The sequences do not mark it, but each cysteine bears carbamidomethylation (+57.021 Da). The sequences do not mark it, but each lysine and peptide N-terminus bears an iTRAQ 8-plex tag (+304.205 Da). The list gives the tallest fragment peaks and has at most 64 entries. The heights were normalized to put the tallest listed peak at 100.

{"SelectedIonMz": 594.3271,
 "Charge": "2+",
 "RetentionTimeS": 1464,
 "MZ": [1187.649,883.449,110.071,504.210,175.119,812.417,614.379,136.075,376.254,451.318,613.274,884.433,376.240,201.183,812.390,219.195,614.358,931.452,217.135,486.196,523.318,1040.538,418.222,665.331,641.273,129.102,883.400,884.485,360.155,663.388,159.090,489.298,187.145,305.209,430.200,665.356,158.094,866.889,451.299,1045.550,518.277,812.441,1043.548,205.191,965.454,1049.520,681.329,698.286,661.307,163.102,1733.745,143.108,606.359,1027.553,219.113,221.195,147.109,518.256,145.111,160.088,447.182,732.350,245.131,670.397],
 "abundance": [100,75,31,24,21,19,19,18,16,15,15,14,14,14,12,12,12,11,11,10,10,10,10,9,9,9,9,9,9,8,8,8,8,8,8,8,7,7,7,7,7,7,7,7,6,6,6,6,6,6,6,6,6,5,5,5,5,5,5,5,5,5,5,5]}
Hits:
  AFFAGSQR - strong
Calculated mass: 1186.6402 Da
Backbone bonds with an ion: 4 of 7
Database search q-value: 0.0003
Stretches of unproven order: A4-Q7
Ions assigned: y1-NH3 at 158.094, y1 at 175.119, b1 at 376.254, y4-NH3 at 430.200, y5 at 518.277, b2 at 523.318, y6 at 665.331, b3 at 670.397, y7 at 812.417

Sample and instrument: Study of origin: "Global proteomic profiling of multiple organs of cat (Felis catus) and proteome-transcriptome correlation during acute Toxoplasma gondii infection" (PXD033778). Species: Felis catus. Experimental condition: time: 7 days post-infection. Protease for the digest: trypsin. Spectra were acquired on TripleTOF 5600.